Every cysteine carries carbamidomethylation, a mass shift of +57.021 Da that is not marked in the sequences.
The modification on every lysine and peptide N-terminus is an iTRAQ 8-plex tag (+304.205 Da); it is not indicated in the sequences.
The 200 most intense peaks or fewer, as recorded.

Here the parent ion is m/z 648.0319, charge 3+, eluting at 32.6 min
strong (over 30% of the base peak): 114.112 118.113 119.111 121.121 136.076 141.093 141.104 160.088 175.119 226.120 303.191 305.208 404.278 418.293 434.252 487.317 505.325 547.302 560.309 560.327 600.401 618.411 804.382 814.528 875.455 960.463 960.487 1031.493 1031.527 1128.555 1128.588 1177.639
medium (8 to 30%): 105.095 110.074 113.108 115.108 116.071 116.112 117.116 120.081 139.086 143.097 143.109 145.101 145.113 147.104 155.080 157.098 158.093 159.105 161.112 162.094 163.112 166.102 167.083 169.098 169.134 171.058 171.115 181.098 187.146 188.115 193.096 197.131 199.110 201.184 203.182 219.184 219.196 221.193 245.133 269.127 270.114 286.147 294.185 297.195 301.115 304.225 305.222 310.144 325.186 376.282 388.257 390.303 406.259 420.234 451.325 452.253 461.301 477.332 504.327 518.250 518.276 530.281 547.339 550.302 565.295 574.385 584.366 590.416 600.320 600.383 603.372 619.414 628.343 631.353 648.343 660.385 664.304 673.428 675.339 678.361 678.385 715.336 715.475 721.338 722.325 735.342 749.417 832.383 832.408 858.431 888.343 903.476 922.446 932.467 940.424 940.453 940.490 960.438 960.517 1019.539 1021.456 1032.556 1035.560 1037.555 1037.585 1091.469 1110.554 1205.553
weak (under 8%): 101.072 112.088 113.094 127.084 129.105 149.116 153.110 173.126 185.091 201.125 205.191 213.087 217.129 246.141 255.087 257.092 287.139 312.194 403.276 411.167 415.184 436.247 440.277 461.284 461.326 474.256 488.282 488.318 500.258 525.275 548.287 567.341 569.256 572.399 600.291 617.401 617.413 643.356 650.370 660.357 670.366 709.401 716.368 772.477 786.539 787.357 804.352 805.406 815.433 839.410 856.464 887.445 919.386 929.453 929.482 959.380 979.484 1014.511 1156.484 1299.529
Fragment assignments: y_1 (175.119), y_5 (560.309), y_6 (675.339), y_7 (804.382), y_9 (960.463), y_10 (1031.493), y_11 (1128.555), b_1 (404.278), b_2 (505.325), b_3 (618.411), b_4 (715.475), b_5 (814.528), y_1-17 (158.093), y_7-17 (787.357), y_11-18 (1110.554), b_2-18 (487.317), b_3-18 (600.401), a_1 (376.282), a_2 (477.332), a_3 (590.416), a_5 (786.539), DGQ internal (301.115), VPAG internal (325.186), PAGVED internal (569.256), imm Q (101.072), imm R-17 (112.088), cleaved tag (305.208), tag reporter (113.108), tag reporter (114.112), tag reporter (115.108), tag reporter (116.112), tag reporter (117.116), tag reporter (118.113), tag reporter (119.111), tag reporter (121.121), b_2-18 isotope (488.318), b_3 isotope (619.414)
Top hit: VTIPVPAGVEDGQTVR
Confidence in the match: 99%
Mods: only the fixed ones
Monoisotopic mass: 1941.0838 Da
Precursor error: -5.1 ppm
Matched intensity: 35%
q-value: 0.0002
Source protein: DnaJ homolog subfamily A member 3, mitochondrial (Dnaja3, Q99M87)
Residues: 304-319
Species: Mus musculus
Observed mass: 1941.074 Da

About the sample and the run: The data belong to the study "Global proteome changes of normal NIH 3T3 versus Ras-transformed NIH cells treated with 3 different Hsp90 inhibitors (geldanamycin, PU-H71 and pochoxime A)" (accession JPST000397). The sample was obtained from Mus musculus. Experimental condition: material: cultured fibroblast cells; time: 24 h treatment; medium: DMEM with 10% fetal bovine serum; mixed in run: normal NIH-3T3 and Ras-transformed NIH-3T3 cells treated with vehicle (DMSO), geldanamycin, PU-H71 or pochoxime A. The digesting enzyme was trypsin. The peptides were measured on TripleTOF 5600.